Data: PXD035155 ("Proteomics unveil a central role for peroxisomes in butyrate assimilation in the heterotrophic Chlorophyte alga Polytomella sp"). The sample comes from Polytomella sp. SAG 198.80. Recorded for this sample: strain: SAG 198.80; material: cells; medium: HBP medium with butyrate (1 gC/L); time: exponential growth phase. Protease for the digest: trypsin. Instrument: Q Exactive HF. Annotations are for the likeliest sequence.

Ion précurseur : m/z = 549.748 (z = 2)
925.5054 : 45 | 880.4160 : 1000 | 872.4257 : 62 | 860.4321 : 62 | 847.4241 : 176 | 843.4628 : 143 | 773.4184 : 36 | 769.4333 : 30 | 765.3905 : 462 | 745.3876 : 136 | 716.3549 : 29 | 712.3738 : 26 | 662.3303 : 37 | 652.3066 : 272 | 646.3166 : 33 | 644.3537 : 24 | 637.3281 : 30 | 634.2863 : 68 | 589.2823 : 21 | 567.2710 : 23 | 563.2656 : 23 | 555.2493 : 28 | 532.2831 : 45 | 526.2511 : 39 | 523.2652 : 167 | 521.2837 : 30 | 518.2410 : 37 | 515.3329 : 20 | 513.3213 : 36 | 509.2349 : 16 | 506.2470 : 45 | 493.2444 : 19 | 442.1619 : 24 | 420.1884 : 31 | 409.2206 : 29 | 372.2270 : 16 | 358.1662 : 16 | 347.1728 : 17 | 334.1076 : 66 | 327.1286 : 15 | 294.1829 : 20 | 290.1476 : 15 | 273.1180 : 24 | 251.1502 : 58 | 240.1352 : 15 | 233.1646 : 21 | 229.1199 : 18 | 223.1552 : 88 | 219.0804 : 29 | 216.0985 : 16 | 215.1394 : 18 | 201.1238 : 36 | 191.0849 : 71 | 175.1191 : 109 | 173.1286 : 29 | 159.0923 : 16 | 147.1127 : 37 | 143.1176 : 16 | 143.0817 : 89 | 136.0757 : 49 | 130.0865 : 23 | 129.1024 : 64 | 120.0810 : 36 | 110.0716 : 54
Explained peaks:
175.1191 → y1 +R
409.2206 → y3 +YA
523.2652 → y4 +N
652.3066 → y5 +E
765.3905 → y6 +L
880.4160 → y7 +D
219.0804 → b2 +SM
334.1076 → b3 +D
191.0849 → a2
201.1238 → internal DL-CO
229.1199 → internal DL
136.0757 → immonium Y
Call: SMDLENYAR
Match confidence: secure
Molecular formula: C45H71N13O17S; Matched intensity: 53%; Precursor neutral mass: 1097.481 Da; Stretches of unproven order: S1-M2, Y7-A8